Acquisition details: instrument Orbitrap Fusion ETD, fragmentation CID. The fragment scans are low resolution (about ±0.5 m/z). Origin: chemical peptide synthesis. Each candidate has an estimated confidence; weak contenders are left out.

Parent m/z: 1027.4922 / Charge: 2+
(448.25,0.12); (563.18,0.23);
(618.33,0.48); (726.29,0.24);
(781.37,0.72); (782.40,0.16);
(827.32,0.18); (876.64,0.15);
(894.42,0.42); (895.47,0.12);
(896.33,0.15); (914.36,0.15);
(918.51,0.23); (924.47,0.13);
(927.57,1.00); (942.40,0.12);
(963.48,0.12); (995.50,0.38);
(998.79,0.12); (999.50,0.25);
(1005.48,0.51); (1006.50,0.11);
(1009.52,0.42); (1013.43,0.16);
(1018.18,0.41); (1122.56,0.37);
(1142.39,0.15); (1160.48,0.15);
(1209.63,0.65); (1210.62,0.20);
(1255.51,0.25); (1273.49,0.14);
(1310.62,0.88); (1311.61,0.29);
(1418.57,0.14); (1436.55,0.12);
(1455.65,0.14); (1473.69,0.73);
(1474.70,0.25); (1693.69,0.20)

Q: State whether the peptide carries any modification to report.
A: Yes. On the peptide: carbamidomethylation on C3.

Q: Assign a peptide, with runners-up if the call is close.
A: TVC[Carbamidomethyl]GYYTSVEIYGLDSVK
Reliability: secure, 99%

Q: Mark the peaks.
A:
y4+	448.25
b5-H2O+	563.18
y6+	618.33
b6-H2O+	726.29
y7+	781.37
y7+ isotope	782.40
b7-H2O+	827.32
y8+	894.42
y8+ isotope	895.47
b8-H2O+	914.36
y16-H2O++	918.51
y16++	927.57
b9-H2O+	1013.43
parent-H2O++	1018.18
y10+	1122.56
b10-H2O+	1142.39
b10+	1160.48
y11+	1209.63
y11+ isotope	1210.62
b11-H2O+	1255.51
b11+	1273.49
y12+	1310.62
y12+ isotope	1311.61
b12-H2O+	1418.57
b12+	1436.55
y13-H2O+	1455.65
y13+	1473.69
y13+ isotope	1474.70
y15+	1693.69

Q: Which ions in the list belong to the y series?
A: y4, y6, y7, y8, y10, y11, y12, y13, y15 and y16.